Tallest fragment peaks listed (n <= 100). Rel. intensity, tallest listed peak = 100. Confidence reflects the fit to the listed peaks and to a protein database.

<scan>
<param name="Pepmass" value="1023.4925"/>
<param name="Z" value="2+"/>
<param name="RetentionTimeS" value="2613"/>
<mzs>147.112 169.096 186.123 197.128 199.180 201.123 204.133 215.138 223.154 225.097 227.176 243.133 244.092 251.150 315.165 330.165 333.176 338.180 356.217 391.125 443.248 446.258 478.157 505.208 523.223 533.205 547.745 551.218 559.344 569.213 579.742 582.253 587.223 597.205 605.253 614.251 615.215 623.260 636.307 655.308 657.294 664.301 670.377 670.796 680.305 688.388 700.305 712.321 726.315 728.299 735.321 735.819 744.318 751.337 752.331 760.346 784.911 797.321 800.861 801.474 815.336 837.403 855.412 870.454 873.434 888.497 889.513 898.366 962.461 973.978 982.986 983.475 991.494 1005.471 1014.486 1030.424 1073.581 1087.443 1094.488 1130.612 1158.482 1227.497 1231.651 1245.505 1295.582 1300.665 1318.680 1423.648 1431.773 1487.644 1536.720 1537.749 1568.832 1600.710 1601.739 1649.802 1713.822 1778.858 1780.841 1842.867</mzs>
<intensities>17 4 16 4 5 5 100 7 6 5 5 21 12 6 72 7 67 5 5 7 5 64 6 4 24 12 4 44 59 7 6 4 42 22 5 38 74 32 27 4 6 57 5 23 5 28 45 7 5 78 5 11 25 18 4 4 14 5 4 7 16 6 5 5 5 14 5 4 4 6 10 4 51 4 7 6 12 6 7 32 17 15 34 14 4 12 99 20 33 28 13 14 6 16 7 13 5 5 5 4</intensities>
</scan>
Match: AGDM[Oxidation]SHISTGGGASLELLEGK
Assignment confidence: firm
Modified residues: oxidation on M4 | Formula: C84H140N24O33S | Calculated mass: 2044.9735 Da | Mass error: -1.5 ppm | Bonds covered: 18 of 20 | Protein's organism: Phaeodactylum tricornutum | Measured neutral mass: 2044.970 Da | Stretches of unproven order: A1-D3
Peak labels: y1 147.112, y2-H2O 186.123, int LL-CO 199.180, int IS 201.123, y2 204.133, int LE-CO 215.138, int HI-CO 223.154, int SH 225.097, int LL 227.176, int LE 243.133, b3 244.092, int HI 251.150, y3-H2O 315.165, int SLE 330.165, y3 333.176, int SHI 338.180, int LEL 356.217, b4 391.125, int SLEL 443.248, y4 446.258, b5 478.157, b6-CH4SO 551.218, y5 559.344, b13 2+ 579.742, a6 587.223, b6-H2O 597.205, b14-H2O 2+ 614.251, b6 615.215, b14 2+ 623.260, b7-CH4SO 664.301, y6-H2O 670.377, b15-H2O 2+ 670.796, y6 688.388, a7 700.305, b7 728.299, b16-H2O 2+ 735.321, b16 2+ 744.318, b8-CH4SO 751.337, y16 2+ 784.911, b8-H2O 797.321, b17 2+ 800.861, y7 801.474, b8 815.336, y8 888.497, b9-H2O 898.366, prec-CH4SO 2+ 991.494, prec-H2O 2+ 1014.486, b11 1030.424, y11 1073.581, b12 1087.443, b13-CH4SO 1094.488, y12 1130.612, b13 1158.482, b14-H2O 1227.497, y13 1231.651, b14 1245.505, y14-H2O 1300.665, y14 1318.680, b16-CH4SO 1423.648, y15 1431.773, b16 1487.644, b17-CH4SO 1536.720, y16 1568.832, b17 1600.710, b18-CH4SO 1649.802, b18 1713.822, b19-CH4SO 1778.858, b19 1842.867

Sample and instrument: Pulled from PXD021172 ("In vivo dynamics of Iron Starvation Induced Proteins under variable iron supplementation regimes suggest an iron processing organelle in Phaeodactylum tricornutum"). The analysed material came from Phaeodactylum tricornutum. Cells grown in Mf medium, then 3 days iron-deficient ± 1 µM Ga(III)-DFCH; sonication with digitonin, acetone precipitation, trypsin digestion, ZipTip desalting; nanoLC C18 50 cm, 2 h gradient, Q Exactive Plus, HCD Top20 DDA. The sample: material: cells. Protein digestion was performed with trypsin. The instrument used was Q Exactive Plus.